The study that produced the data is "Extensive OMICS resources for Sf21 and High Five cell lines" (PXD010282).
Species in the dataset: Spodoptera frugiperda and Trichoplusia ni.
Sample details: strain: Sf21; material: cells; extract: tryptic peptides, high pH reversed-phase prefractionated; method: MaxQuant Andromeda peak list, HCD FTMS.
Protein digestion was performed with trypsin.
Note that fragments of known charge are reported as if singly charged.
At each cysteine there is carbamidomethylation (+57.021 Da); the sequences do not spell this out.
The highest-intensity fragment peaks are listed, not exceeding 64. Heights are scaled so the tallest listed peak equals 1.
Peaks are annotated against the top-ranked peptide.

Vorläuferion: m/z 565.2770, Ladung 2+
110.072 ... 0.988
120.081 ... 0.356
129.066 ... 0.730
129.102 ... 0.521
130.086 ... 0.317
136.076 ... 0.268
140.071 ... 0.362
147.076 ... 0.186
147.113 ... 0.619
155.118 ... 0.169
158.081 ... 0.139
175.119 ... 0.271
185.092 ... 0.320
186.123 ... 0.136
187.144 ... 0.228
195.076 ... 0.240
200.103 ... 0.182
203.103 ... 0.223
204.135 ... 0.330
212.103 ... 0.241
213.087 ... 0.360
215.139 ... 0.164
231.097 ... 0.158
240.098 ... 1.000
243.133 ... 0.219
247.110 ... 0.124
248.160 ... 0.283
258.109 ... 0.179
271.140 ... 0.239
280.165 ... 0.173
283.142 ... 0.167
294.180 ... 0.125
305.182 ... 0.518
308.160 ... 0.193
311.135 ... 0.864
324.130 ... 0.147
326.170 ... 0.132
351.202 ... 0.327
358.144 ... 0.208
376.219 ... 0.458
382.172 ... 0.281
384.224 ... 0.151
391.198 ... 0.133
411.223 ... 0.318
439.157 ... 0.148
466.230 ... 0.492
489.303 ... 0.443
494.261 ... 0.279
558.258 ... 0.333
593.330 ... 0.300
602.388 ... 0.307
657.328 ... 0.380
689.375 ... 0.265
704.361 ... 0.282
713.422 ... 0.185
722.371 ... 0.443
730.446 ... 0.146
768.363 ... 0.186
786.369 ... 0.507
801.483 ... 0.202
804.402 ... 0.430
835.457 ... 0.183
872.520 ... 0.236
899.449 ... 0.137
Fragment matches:
* 147.113 = y1
* 248.160 = y2
* 411.223 = y3
* 558.258 = y4
* 657.328 = y5
* 786.369 = y6
* 899.449 = y7
* 231.097 = b2
* 129.102 = y1-H2O
* 130.086 = y1-NH3
* 494.261 = y4-CH4SO
* 593.330 = y5-CH4SO
* 722.371 = y6-CH4SO
* 768.363 = y6-H2O
* 835.457 = y7-CH4SO
* 213.087 = b2-H2O
* 326.170 = b3-H2O
* 203.103 = a2
* 136.076 = Y immonium
Leading candidate: ETIEVM[Oxidation]YTK 99%
Modifications: oxidation on M6; Elemental formula: C49H80N10O18S; Theoretical neutral mass: 1128.5373 Da; Matched intensity: 30%; Backbone bonds with an ion: 7 of 8; Order not shown by the fragments: E1-T2